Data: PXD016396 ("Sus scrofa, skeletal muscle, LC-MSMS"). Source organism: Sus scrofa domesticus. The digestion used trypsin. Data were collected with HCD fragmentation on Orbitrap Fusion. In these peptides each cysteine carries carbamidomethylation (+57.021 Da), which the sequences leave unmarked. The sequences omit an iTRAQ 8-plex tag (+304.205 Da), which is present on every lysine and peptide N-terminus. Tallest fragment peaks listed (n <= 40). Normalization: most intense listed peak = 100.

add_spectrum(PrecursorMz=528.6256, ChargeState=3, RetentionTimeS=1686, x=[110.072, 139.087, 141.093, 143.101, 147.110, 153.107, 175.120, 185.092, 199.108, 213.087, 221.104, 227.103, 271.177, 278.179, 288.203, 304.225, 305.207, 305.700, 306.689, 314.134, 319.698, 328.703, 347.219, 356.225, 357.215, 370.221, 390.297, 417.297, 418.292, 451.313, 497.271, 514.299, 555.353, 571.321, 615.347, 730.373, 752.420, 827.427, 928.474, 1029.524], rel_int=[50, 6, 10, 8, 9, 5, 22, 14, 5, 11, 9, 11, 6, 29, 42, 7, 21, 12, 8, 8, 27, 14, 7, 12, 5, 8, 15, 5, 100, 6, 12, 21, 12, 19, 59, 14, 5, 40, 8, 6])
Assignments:
y1 175.120
y2 288.203
y4 514.299
y5 615.347
y6 730.373
y7 827.427
y8 928.474
y9 1029.524
b1 418.292
b2 555.353
b2(2+) 278.179
b3(2+) 328.703
y2-17 271.177
y4-17 497.271
b3-18(2+) 319.698
b4-18(2+) 370.221
a1 390.297
internal PD-28 185.092
internal TP 199.108
internal PD 213.087
internal PE 227.103
internal TPD 314.134
imm(H) 110.072
Sequences that fit:
1. IHTTPDTPEIR, probability 0.99
Modifications: only the fixed ones
Formula: C62[13C]7H114N19[15N]O22
Calculated mass: 1582.8622 Da
Error: -4.5 ppm
Order taken from the database: P8-E9